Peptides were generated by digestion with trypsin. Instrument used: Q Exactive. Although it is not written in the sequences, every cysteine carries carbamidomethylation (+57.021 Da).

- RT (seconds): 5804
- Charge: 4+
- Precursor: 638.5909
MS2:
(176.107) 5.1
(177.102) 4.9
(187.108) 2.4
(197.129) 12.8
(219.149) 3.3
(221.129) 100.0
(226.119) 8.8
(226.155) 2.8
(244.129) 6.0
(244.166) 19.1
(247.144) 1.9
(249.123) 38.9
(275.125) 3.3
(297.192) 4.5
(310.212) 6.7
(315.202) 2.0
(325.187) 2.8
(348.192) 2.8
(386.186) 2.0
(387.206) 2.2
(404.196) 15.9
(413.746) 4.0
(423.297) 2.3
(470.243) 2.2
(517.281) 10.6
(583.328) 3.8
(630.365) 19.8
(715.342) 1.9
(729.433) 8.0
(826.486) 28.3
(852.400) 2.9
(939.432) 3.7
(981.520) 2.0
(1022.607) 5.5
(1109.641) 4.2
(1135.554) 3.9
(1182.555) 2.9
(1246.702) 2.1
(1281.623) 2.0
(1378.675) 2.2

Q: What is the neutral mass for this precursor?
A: First m/z − 1.00728, then × 4: 2550.334 Da.

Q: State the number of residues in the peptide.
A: Residues: 23.

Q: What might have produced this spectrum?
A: TFVGSVSDYVLHHSPVPVIICPK (99%)

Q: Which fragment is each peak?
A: 187.108 is internal-SV, 197.129 is internal-PV, 219.149 is internal-FV-28, 221.129 is a2, 226.119 is internal-VGS-18, 226.155 is y2-18, 244.129 is internal-VGS, 244.166 is y2, 247.144 is internal-FV, 249.123 is b2, 275.125 is internal-HH, 310.212 is internal-PVI, 348.192 is b3, 386.186 is y3-18, 387.206 is b4-18, 404.196 is y3, 413.746 is y7^2+, 423.297 is internal-PVII, 517.281 is y4, 583.328 is internal-PVIIC, 630.365 is y5, 729.433 is y6, 826.486 is y7, 1022.607 is y9, 1109.641 is y10, 1246.702 is y11

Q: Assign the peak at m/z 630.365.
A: Peak m/z 630.365 -> y5: the last 5 residues (IICPK), charge 1+.

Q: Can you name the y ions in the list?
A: y2, y3, y4, y5, y6, y7, y9, y10 and y11.

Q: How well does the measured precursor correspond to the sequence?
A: +1.6 ppm, based on a calculated m/z of 638.5899.

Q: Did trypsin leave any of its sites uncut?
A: It has none.